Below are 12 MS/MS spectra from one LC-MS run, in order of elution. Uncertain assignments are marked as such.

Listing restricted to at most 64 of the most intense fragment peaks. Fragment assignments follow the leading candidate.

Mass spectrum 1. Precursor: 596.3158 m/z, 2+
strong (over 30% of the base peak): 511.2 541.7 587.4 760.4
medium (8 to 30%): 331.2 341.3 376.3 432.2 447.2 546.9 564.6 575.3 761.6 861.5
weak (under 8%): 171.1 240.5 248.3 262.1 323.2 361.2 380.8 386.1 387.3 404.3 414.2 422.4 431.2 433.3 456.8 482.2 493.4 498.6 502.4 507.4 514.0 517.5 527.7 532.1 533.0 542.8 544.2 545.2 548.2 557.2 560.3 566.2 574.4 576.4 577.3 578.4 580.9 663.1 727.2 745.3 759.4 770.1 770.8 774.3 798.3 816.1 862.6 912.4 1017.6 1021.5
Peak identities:
376.3,y1
447.2,y2
548.2,y3
760.4,y5
380.8,y5^2
861.5,y6
431.2,y6^2
546.9,y8^2
331.2,b3
432.2,b4
745.3,b7
414.2,b4-H2O
798.3,b8-H2O
404.3,a4
511.2,b5-H2O or y7^2
587.4,parent-H2O^2
433.3,b4 isotope
761.6,y5 isotope
862.6,y6 isotope
Top candidate: VAC(cam)TPDTAK(tmt)
Confidence: confident, 99%
Alternative assignments: none found
Precursor mass error: +0.2 ppm; Share of listed intensity explained: 64%; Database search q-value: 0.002; Taxon: Paratrimastix pyriformis

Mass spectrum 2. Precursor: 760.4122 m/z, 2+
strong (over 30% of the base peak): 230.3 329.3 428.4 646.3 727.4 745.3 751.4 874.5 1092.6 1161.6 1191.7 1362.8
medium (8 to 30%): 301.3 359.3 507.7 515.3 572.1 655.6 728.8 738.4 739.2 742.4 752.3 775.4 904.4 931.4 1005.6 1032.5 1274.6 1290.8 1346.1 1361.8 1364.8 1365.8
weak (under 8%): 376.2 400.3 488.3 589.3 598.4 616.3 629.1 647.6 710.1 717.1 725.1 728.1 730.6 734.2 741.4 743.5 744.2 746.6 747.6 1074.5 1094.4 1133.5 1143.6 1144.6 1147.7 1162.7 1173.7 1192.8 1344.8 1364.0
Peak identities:
359.3,y3
488.3,y4
589.3,y5
646.3,y6
775.4,y7
904.4,y8
1005.6,y9
1092.6,y10
1191.7,y11
329.3,b1
428.4,b2
515.3,b3
616.3,b4
745.3,b5
874.5,b6
1032.5,b8
1161.6,b9
1274.6,b10
1074.5,y10-H2O
1173.7,y11-H2O
598.4,b4-H2O
727.4,b5-H2O
1143.6,b9-H2O
1144.6,b9-NH3
301.3,a1
400.3,a2
1133.5,a9
751.4,parent-H2O^2
1162.7,b9 isotope
1192.8,y11 isotope
Top candidate: (tmt)-VVSTQ(deam)EGTELAR
Confidence: confident, 99%
Alternative assignments: none found
Precursor mass error: +0.4 ppm; Share of listed intensity explained: 64%; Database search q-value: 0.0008; Taxon: Paratrimastix pyriformis

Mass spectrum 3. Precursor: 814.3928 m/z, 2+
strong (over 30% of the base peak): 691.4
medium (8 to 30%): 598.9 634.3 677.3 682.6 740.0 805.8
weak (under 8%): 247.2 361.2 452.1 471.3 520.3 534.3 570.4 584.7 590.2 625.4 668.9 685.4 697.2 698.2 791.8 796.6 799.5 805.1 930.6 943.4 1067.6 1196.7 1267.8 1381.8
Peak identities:
247.2,y2
361.2,y3
698.2,y6
943.4,y8
471.3,b2
570.4,b3
685.4,b4
799.5,b5
930.6,b6
1067.6,b7
534.3,b7^2
1196.7,b8
598.9,b8^2
1267.8,b9
634.3,b9^2
1381.8,b10
691.4,b10^2
740.0,b11^2
682.6,b10-H2O^2
Top candidate: (tmt)-QLVDNMHEANPM
Confidence: confident, 99%
Alternative assignments: none found
Precursor mass error: +0.8 ppm; Share of listed intensity explained: 81%; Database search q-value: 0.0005; Taxon: Paratrimastix pyriformis

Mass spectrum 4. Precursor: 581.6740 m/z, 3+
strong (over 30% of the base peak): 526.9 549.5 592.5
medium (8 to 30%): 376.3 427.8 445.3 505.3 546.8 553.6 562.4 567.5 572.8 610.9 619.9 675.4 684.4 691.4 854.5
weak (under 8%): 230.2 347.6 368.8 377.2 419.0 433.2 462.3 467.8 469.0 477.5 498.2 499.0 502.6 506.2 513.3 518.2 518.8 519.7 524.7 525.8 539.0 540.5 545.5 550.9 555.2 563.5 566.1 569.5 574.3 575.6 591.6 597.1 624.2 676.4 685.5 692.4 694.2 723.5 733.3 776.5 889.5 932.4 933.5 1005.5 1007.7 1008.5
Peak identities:
376.3,y1
505.3,y2
592.5,y3
691.4,y4
854.5,y5
427.8,y5^2
889.5,b6
445.3,b6^2
526.9,b7^2
574.3,y3-H2O
567.5,b8-H2O^2
675.4,b10-H2O^2
610.9,b9-H2O^2 or y9-H2O^2
619.9,y9^2 or b9^2
684.4,b10^2 or y10-H2O^2
377.2,y1 isotope
506.2,y2 isotope
692.4,y4 isotope
Top candidate: K(tmt)FLDGVYVSEK(tmt)
Confidence: probable, 85%
Alternative assignments: (tmt)-KFLDGVYVSEK(tmt) (unlikely, 10%)
These differ only in where the modification sits.
Precursor mass error: -1.1 ppm; Share of listed intensity explained: 47%; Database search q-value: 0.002; Taxon: Paratrimastix pyriformis

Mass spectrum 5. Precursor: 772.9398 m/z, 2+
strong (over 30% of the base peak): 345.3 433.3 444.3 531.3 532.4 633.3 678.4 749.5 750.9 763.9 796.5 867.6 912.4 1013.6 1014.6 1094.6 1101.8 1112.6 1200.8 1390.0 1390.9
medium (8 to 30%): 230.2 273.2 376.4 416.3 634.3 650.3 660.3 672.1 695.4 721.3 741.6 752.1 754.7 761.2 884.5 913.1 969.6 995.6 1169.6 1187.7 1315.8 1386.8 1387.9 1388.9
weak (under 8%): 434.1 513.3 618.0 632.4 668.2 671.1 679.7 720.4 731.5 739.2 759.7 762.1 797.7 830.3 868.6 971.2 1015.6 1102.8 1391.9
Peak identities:
376.4,y1
433.3,y2
532.4,y3
633.3,y4
796.5,y5
867.6,y6
1014.6,y7
1101.8,y8
1200.8,y9
345.3,b1
444.3,b2
531.3,b3
678.4,b4
749.5,b5
912.4,b6
1013.6,b7
1112.6,b8
1169.6,b9
513.3,b3-H2O
660.3,b4-H2O
731.5,b5-H2O
995.6,b7-H2O
1094.6,b8-H2O
650.3,a4
416.3,a2 or y2-NH3
763.9,parent-H2O^2
634.3,y4 isotope
868.6,y6 isotope
1015.6,y7 isotope
1102.8,y8 isotope
Top candidate: (tmt)-DVSFAYTVGK(tmt)
Confidence: confident, 99%
Alternative assignments: none found
Precursor mass error: -0.1 ppm; Share of listed intensity explained: 72%; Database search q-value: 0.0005; Taxon: Paratrimastix pyriformis

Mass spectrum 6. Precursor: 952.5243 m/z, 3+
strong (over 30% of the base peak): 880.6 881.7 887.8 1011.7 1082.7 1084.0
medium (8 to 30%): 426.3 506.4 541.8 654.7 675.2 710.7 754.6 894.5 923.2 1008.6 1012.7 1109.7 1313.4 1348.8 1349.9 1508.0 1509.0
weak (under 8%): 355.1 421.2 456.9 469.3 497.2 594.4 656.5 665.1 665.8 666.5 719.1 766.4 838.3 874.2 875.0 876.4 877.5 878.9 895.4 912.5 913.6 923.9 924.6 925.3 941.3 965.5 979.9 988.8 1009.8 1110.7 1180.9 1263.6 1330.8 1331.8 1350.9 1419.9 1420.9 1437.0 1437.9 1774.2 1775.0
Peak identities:
880.6,y8
1008.6,y9
1109.7,y10
1180.9,y11
1348.8,y13
675.2,y13^2
1419.9,y14
710.7,y14^2
1774.2,y18
887.8,y18^2
923.2,y19^2
656.5,b5
912.5,b9
1011.7,b10
506.4,b10^2
1082.7,b11
541.8,b11^2
654.7,b14^2
1437.0,b15
719.1,b15^2
1508.0,b16
754.6,b16^2
874.2,b19^2
924.6,b20^2
988.8,b21^2
426.3,y4-H2O
1330.8,y13-H2O
881.7,y8 isotope
913.6,b9 isotope
1009.8,y9 isotope
1012.7,b10 isotope
1110.7,y10 isotope
1349.9,y13 isotope
1420.9,y14 isotope
1437.9,b15 isotope
1509.0,b16 isotope
1775.0,y18 isotope
Top candidate: (tmt)-LQGGAAGGAVAPGAEAPAATQPEPLLVGR
Confidence: probable, 90%
Alternative assignments: none found
Precursor mass error: +0.2 ppm; Share of listed intensity explained: 74%; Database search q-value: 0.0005; Taxon: Paratrimastix pyriformis

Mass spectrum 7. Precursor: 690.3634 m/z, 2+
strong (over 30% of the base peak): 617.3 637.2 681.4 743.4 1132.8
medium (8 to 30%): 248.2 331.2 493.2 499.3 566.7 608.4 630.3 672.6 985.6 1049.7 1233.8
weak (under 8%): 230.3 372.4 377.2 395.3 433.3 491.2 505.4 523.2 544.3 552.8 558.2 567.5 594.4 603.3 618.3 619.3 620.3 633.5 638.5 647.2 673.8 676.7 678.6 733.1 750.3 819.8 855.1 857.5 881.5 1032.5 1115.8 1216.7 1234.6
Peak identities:
248.2,y2
395.3,y3
523.2,y4
637.2,y5
750.3,y6
881.5,y7
1049.7,y9
331.2,b1
499.3,b3
630.3,b4
743.4,b5
857.5,b6
985.6,b7
1132.8,b8
1233.8,b9
377.2,y3-H2O
681.4,parent-H2O^2
1234.6,b9 isotope
Top candidate: (tmt)-TPAMINQFTQ
Confidence: confident, 99%
Alternative assignments: none found
Precursor mass error: +0.3 ppm; Share of listed intensity explained: 73%; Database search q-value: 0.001; Taxon: Paratrimastix pyriformis

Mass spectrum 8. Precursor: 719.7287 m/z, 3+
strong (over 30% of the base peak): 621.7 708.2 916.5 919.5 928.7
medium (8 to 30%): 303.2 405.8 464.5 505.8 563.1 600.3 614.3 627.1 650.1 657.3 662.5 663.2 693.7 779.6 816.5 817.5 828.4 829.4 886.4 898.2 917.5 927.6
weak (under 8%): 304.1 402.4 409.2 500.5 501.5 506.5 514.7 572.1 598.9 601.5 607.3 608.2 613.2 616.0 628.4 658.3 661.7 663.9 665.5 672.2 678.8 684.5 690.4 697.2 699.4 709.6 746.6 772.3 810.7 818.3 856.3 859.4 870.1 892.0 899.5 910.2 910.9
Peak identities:
303.2,y2
600.3,y5
657.3,y6
859.4,y8
916.5,y9
616.0,y12^2
665.5,y13^2
614.3,b4
927.6,b7
464.5,b7^2
621.7,b10^2
650.1,b11^2
693.7,b12^2
779.6,b14^2
563.1,b9-H2O^2
828.4,b6 or b15^2
601.5,y5 isotope
658.3,y6 isotope
917.5,y9 isotope
Top candidate: (tmt)-GDVLTLVTNVGSN(deam)GPTVQR
Confidence: probable, 95%
Alternative assignments: none found
Precursor mass error: +0.1 ppm; Share of listed intensity explained: 45%; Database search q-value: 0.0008; Taxon: Paratrimastix pyriformis

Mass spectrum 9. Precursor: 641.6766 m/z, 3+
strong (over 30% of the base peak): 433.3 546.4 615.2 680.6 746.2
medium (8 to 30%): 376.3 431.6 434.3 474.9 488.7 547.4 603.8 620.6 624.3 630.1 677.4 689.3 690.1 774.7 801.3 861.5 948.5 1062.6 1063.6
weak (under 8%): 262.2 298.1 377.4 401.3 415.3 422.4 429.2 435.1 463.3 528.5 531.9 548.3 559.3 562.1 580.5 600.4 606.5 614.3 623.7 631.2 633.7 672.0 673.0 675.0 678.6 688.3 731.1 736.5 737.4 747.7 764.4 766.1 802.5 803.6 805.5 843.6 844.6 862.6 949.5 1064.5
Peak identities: no ion series assigned
Top candidate: none found

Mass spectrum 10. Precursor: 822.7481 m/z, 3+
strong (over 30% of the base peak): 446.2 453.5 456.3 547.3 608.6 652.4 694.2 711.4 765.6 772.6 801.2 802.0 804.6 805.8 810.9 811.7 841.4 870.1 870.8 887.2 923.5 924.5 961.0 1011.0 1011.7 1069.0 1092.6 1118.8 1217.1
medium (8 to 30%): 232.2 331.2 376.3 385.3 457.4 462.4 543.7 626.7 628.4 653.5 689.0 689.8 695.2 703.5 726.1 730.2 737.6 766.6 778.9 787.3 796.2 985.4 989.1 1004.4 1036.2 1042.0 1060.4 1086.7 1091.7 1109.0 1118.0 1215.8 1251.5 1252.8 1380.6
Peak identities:
232.2,y2
331.2,y3
446.2,y4
547.3,y5
694.2,y6
841.4,y7
1004.4,y8
1251.5,y10
626.7,y10^2
1380.6,y11
772.6,y12^2
456.3,b2
652.4,b4
765.6,b5
923.5,b7
462.4,b7^2
1086.7,b8
608.6,b9^2
887.2,b13^2
961.0,b14^2
1011.0,b15^2
1069.0,b16^2
1118.0,b17^2
1109.0,b17-H2O^2
653.5,b4 isotope
766.6,b5 isotope
924.5,b7 isotope
Top candidate: (tmt)-LLPVLSAYEC(cam)SYM(ox)FTDVGR
Confidence: confident, 99%
Alternative assignments: none found
Precursor mass error: +2.1 ppm; Share of listed intensity explained: 44%; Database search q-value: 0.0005; Taxon: Paratrimastix pyriformis

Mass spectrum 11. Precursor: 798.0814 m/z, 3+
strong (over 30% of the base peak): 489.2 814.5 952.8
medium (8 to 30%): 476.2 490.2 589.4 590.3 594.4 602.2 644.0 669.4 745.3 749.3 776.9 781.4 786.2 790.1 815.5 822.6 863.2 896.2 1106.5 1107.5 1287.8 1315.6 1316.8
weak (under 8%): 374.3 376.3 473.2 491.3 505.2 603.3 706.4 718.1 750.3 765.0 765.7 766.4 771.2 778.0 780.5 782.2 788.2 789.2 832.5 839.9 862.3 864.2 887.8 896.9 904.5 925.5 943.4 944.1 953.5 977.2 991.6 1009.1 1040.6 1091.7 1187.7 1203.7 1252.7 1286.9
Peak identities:
489.2,y4
602.2,y5
749.3,y6
862.3,y7
991.6,y8
1106.5,y9
790.1,y13^2
476.2,b2
589.4,b3
814.5,b6
1040.6,b8
1187.7,b9
1286.9,b10
644.0,b10^2
822.6,b13^2
896.2,b14^2
952.8,b15^2
594.4,b9^2 or y10-H2O^2
490.2,y4 isotope
750.3,y6 isotope
815.5,b6 isotope
1107.5,y9 isotope
Top candidate: (tmt)-FVLPGAPEFVN(deam)EIM(ox)IPC(cam)GR
Confidence: confident, 98%
Alternative assignments: none found
Precursor mass error: +2.3 ppm; Share of listed intensity explained: 59%; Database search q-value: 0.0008; Taxon: Paratrimastix pyriformis

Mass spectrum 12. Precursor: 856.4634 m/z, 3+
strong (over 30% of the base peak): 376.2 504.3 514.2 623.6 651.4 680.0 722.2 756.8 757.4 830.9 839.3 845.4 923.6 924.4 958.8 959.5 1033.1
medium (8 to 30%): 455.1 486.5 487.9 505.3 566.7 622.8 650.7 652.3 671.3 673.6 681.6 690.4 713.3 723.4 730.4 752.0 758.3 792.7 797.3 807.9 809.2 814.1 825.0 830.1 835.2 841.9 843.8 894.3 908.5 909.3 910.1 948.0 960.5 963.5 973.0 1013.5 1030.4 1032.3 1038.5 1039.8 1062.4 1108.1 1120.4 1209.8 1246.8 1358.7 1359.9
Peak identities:
376.2,y1
504.3,y2
651.4,y3
722.2,y4
908.5,y5
514.2,b4
566.7,b9^2
623.6,b10^2
1358.7,b11
680.0,b11^2
830.9,b14^2
923.6,b15^2
958.8,b16^2
730.4,b12^2 or a6
505.3,y2 isotope
652.3,y3 isotope
Top candidate: (tmt)-AGGVPFMDQIITAEWAFQK(tmt)
Confidence: probable, 90%
Alternative assignments: none found
Precursor mass error: +0.9 ppm; Share of listed intensity explained: 40%; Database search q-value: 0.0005; Taxon: Paratrimastix pyriformis

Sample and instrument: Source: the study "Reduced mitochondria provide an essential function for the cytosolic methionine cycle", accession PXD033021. This sample is of Paratrimastix pyriformis origin. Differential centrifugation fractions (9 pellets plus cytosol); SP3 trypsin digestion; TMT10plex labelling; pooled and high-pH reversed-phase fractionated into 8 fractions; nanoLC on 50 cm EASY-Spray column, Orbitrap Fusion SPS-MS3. The sample: material: cells; tmt channels: differential centrifugation subcellular fractions (LOPIT). Proteolytic enzyme: trypsin. Spectra were acquired by CID fragmentation; the instrument was Orbitrap Fusion. Low-resolution MS/MS; allow 0.5 m/z on fragment masses.